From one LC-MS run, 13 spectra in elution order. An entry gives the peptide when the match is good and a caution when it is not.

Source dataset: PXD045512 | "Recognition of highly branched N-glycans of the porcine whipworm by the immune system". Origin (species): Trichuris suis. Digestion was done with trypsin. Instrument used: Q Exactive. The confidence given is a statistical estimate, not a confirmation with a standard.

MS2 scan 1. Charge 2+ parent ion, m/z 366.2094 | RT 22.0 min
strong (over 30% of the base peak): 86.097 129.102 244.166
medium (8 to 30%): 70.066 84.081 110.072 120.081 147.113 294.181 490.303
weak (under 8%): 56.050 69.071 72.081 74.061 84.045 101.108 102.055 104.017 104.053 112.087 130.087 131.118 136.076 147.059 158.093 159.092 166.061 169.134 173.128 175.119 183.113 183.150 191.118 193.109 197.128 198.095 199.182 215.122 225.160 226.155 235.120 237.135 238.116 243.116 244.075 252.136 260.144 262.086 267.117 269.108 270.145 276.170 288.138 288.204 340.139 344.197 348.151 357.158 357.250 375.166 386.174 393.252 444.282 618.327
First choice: no peptide assigned

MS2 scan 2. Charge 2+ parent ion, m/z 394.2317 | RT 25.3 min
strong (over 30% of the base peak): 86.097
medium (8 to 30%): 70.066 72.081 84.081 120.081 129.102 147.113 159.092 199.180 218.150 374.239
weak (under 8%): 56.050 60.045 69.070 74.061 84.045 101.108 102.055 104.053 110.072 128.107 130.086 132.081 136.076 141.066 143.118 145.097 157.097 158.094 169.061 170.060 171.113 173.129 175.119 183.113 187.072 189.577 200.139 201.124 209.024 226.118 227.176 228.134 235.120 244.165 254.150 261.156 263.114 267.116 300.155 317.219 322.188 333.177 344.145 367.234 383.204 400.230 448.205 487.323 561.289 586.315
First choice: LILDDAK
Estimated confidence: strong
Share of listed intensity explained: 57%
Marked peaks: 84.08 imm. K-NH3, 86.10 imm. L/I, 101.11 imm. K, 129.10 y1-H2O, 130.09 y1-NH3, 147.11 y1, 187.07 internal-DA, 199.18 a2, 200.14 y2-H2O, 201.12 y2-NH3, 218.15 y2, 227.18 b2, 333.18 y3, 344.15 internal-LDD, 448.21 y4, 561.29 y5

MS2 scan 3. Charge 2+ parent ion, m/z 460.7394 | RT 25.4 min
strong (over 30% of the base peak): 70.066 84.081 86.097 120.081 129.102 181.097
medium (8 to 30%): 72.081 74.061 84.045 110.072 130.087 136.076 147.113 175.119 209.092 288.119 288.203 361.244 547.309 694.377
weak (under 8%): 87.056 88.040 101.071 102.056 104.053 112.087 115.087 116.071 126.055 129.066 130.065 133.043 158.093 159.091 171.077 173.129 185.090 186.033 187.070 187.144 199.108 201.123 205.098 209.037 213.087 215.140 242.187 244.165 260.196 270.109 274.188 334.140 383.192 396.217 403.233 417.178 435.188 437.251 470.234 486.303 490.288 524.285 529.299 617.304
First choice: EPFGETIK
Estimated confidence: very strong
Share of listed intensity explained: 66%
Marked peaks: 70.07 imm. P, 74.06 imm. T, 84.05 imm. E-H2O, 84.08 imm. K-NH3, 86.10 imm. L/I, 102.06 a1, 120.08 imm. F, 129.10 y1-H2O, 130.09 y1-NH3, 147.11 y1, 187.07 internal-GE, 187.14 internal-TI-CO, 199.11 a2, 205.10 internal-FG, 209.09 b2-H2O, 215.14 internal-TI, 242.19 y2-H2O, 260.20 y2, 270.11 internal-GET-H2O, 288.12 internal-GET, 334.14 internal-FGE, 361.24 y3, 396.22 y7^2, 435.19 internal-FGET, 490.29 y4, 529.30 y5-H2O, 547.31 y5, 694.38 y6

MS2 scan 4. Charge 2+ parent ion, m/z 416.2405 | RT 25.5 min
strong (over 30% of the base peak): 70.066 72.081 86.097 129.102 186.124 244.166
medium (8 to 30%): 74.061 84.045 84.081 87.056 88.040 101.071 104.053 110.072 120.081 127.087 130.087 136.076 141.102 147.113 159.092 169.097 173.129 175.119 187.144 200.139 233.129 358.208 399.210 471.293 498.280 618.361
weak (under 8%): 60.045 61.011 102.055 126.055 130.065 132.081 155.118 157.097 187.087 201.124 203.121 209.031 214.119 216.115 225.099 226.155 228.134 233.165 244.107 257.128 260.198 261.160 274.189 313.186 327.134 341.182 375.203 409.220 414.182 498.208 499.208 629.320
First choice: NVFLNPK
Estimated confidence: strong
Share of listed intensity explained: 59%
Marked peaks: 70.07 imm. P, 72.08 imm. V, 84.08 imm. K-NH3, 86.10 imm. L/I, 87.06 a1, 120.08 imm. F, 129.10 y1-H2O, 130.09 y1-NH3, 147.11 y1, 186.12 a2, 200.14 internal-LN-CO, 214.12 b2, 226.16 y2-H2O, 228.13 internal-LN, 233.17 internal-FL-CO, 244.17 y2, 261.16 internal-FL, 341.18 y3-NH3, 358.21 y3, 375.20 internal-FLN, 471.29 y4, 618.36 y5

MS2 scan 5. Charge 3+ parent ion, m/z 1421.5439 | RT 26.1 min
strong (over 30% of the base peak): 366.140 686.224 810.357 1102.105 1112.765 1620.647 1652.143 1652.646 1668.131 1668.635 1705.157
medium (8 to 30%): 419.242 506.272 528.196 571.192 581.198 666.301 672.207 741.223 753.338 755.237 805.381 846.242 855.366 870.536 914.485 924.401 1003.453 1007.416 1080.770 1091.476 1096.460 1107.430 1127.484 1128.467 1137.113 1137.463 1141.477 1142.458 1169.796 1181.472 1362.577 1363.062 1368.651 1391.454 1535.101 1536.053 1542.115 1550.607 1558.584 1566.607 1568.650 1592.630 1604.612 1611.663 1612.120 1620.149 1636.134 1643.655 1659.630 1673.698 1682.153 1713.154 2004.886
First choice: unassigned

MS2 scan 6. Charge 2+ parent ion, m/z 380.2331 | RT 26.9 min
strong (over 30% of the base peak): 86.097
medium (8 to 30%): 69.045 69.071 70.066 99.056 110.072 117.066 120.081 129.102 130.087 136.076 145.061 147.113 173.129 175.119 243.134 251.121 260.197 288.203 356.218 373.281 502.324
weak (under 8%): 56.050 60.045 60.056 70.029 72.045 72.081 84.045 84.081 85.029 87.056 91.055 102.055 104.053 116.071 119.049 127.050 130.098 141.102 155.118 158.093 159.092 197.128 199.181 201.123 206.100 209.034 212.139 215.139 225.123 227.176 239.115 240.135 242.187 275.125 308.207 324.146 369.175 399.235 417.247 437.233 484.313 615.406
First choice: GSIELLK
Estimated confidence: strong
Share of listed intensity explained: 60% | Source protein: Enoyl reductase (ER) domain-containing protein (M513_08999, A0A085LYW4)
Marked peaks: 60.05 imm. S, 84.05 imm. E-H2O, 84.08 imm. K-NH3, 86.10 imm. L/I, 102.06 imm. E, 117.07 a2, 127.05 b2-H2O, 129.10 y1-H2O, 130.09 y1-NH3, 145.06 b2, 147.11 y1, 173.13 internal-SI-CO, 199.18 internal-LL-CO, 201.12 internal-SI, 215.14 internal-IE-CO, 225.12 internal-IE-H2O, 227.18 internal-LL, 240.14 b3-H2O, 242.19 y2-H2O, 243.13 internal-IE, 260.20 y2, 308.21 y5^2, 356.22 internal-IEL, 369.18 b4-H2O, 373.28 y3, 484.31 y4-H2O, 502.32 y4, 615.41 y5

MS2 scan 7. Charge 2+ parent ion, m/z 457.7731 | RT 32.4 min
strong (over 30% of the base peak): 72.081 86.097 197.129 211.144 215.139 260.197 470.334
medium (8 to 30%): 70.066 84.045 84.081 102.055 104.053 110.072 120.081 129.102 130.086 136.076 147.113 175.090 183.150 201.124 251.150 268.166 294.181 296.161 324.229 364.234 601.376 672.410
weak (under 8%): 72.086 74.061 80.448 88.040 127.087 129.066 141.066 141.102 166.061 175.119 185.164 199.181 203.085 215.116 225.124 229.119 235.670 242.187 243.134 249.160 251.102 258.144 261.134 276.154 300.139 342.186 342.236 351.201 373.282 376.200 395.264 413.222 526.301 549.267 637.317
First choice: ELAMPILK
Estimated confidence: very strong
Share of listed intensity explained: 67% | Source protein: procollagen-proline 4-dioxygenase (M513_11518, A0A085LRK3)
Marked peaks: 70.07 imm. P, 84.05 imm. E-H2O, 84.08 imm. K-NH3, 86.10 imm. L/I, 102.06 a1, 104.05 imm. M, 129.10 y1-H2O, 130.09 y1-NH3, 147.11 y1, 175.09 internal-AM-CO, 183.15 internal-PI-CO, 203.09 internal-AM, 211.14 internal-PI, 215.14 a2, 225.12 b2-H2O, 235.67 y4^2, 242.19 y2-H2O, 243.13 b2, 260.20 y2, 296.16 b3-H2O, 300.14 internal-AMP, 324.23 internal-PIL, 342.19 internal-MPI, 373.28 y3, 413.22 internal-LAMP, 470.33 y4, 601.38 y5, 672.41 y6

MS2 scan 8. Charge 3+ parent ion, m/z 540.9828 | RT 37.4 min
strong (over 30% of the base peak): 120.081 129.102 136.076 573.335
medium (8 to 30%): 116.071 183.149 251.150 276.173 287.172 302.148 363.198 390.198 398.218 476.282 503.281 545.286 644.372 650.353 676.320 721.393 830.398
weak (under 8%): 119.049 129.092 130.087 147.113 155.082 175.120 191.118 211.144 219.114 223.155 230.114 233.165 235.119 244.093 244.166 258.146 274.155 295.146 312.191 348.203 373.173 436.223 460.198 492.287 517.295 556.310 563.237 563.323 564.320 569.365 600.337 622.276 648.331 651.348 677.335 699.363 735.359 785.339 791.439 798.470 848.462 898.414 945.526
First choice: LKEVVTQFLATFKP
Estimated confidence: weak
Marked peaks: 116.07 y1, 120.08 imm. F, 244.17 y2, 492.29 y4, 563.32 y5, 569.37 b5, 798.47 b7, 945.53 b8
Probable second peptide in the scan: LPHLGC(cam)GYAFINEK (3+), giving 147.11 y1, 211.14 b2, 348.20 b3, 390.20 y3, 503.28 y4, 650.35 y5, 721.39 y6, 735.36 b7

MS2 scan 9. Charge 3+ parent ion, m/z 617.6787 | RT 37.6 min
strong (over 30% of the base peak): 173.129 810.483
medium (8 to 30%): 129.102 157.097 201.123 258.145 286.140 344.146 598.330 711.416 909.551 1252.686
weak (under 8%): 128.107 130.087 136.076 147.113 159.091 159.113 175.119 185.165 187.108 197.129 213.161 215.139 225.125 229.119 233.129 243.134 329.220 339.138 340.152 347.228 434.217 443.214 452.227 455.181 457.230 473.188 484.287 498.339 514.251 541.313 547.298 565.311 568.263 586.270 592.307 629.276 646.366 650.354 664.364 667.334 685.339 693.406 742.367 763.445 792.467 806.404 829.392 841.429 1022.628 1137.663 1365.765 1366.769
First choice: unassigned

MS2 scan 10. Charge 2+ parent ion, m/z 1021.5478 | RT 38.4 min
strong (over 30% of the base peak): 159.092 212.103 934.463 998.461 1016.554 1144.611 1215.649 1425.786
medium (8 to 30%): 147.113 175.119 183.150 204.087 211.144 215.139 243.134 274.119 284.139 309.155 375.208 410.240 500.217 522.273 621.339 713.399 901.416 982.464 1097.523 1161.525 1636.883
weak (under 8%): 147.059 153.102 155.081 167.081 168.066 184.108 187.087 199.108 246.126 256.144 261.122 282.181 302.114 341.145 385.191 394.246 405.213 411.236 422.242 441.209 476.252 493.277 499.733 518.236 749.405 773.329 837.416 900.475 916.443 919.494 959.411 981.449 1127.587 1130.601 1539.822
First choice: EIYPNPLAQPGLTWSTVR
Estimated confidence: strong
Share of listed intensity explained: 61% | Source protein: BPTI/Kunitz inhibitor domain-containing protein (M514_09246, A0A085NLD9)
Marked peaks: 155.08 internal-PG, 159.09 imm. W, 175.12 y1, 183.15 internal-PL-CO, 184.11 internal-PN-CO, 211.14 internal-PL, 212.10 internal-PN, 215.14 a2, 243.13 b2, 261.12 internal-YP, 274.12 internal-WS, 282.18 internal-PLA, 309.16 internal-PNP, 410.24 internal-PLAQ, 422.24 internal-PNPL, 493.28 internal-PNPLA, 621.34 internal-PNPLAQ, 713.40 y13^2, 900.48 y16^2, 919.49 y8, 1016.55 y9, 1127.59 y10-NH3, 1144.61 y10, 1215.65 y11, 1425.79 y13, 1539.82 y14, 1636.88 y15

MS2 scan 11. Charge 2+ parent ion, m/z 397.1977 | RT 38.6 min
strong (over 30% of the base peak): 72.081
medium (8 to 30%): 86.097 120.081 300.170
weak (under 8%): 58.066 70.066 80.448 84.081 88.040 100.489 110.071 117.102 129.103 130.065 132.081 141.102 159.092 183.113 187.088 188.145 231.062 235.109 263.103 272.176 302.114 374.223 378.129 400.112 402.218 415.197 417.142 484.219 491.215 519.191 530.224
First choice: no peptide assigned

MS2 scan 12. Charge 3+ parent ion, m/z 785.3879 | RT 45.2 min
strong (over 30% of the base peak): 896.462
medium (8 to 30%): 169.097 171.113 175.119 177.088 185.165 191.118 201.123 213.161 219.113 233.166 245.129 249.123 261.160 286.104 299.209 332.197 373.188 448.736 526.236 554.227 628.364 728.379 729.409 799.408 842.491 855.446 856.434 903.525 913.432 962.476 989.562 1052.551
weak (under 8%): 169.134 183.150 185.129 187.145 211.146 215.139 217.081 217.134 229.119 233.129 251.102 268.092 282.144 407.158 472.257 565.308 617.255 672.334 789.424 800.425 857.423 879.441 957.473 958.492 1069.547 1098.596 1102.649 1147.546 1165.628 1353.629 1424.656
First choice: none found

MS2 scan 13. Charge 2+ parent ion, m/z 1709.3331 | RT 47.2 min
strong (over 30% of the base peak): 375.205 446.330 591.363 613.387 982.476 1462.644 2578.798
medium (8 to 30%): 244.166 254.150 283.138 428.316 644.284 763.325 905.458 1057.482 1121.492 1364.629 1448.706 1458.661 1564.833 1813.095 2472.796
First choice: none found